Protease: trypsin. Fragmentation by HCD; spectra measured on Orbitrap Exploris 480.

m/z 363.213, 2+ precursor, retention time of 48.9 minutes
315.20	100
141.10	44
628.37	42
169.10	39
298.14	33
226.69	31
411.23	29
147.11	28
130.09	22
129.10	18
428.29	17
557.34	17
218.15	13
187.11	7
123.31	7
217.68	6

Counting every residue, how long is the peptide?
The peptide is 7 residues long.

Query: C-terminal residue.
Lysine, i.e. K.

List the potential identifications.
PAELPAK
Posterior probability: 99%

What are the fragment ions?
129.10: y1-H2O | 130.09: y1-NH3 | 141.10: a2 | 147.11: y1 | 169.10: b2 | 218.15: y2 | 298.14: b3 | 315.20: y3 | 411.23: b4 | 428.29: y4 | 557.34: y5 | 628.37: y6